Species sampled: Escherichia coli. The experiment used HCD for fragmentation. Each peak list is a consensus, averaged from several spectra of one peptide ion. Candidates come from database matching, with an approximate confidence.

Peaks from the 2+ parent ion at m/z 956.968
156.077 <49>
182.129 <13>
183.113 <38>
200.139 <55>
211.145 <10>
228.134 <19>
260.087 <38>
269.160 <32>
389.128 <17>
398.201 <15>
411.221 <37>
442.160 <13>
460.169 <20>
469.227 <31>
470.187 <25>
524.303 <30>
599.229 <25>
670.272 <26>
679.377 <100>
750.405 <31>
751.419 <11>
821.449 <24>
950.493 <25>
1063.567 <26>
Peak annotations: y1 +H at 156.077, y2 +L at 269.160, y3 +E at 398.201, y6 +PLA at 679.377, y7 +A at 750.405, y8 +A at 821.449, y9 +E at 950.493, y10 +L at 1063.567, b2 +QV at 228.134, b5-NH3 at 470.187, b6-NH3 at 599.229, b7-NH3 at 670.272, a2 at 200.139, internal-PL at 211.145, internal-SGD at 260.087, internal-SGDE at 389.128, internal-PLAE at 411.221, internal-PLAEL at 524.303, y7 isotope at 751.419
Best hit: QVSGDEAYLEAAPLAELH
Probability: 99%
PTMs: none
Molecular formula: C84H129N21O30
Calculated mass: 1911.9214 Da
Share of listed intensity explained: 84%
Cleavages seen: 9 of 17
Protein: Outer membrane protein assembly factor BamC (bamC, P0A903)
Position in protein: 34-51
Organism: Escherichia coli